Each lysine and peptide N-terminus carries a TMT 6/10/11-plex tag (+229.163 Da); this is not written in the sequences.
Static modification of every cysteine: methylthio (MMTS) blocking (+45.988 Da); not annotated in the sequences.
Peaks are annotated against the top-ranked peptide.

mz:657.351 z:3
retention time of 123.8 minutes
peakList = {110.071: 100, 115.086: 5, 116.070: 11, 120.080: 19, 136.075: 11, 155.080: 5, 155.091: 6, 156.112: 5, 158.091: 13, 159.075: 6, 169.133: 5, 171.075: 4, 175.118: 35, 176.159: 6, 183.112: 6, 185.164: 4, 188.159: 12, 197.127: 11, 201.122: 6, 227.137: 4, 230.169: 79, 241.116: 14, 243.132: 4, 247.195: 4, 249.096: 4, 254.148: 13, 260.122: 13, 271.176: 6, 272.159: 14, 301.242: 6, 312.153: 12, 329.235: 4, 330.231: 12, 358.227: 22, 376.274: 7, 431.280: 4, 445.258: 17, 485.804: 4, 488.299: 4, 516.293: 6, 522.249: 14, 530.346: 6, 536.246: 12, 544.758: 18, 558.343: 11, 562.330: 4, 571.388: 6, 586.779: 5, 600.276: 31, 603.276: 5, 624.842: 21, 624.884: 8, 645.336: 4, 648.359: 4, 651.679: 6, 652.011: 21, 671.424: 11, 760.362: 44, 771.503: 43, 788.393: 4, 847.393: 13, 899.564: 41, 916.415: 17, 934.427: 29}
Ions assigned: 110.07 (immonium H), 230.17 (cleaved tag), 760.36 (b5), 771.50 (y7), 899.56 (y8), 175.12 (y1), 600.28 (b9^2+), 934.43 (b7), 358.23 (b1), 916.42 (b7-H2O), 445.26 (b2), 272.16 (int(ISA)), 847.39 (b6), 158.09 (y1-NH3), 254.15 (int(ISA-H2O)), 330.23 (a1), 536.25 (b8^2+), 651.68 (parent-NH3^3+), 571.39 (y5), 201.12 (int(IS)), 159.08 (int(SA)), 516.29 (b3), 183.11 (int(IS-H2O)), 271.18 (y2-NH3), 562.33 (y10^2+), 645.34 (b4), 488.30 (a3)
Proposed peptide: QSAEDSSHQISALVLR
Confidence: 99%
Modifications: only the fixed ones; Chemical formula: C80[13C]4H141N24[15N]O29; Monoisotopic mass: 1969.0432 Da; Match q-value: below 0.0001; Precursor neutral mass: 1969.031 Da; Order not shown by the fragments: I10-S11, A12-L15

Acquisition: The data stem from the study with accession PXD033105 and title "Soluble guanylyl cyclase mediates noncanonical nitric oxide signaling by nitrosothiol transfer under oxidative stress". Species listed for the study: Mus musculus and Rattus norvegicus. Proteins were proteolysed with trypsin. Measured on Q Exactive HF.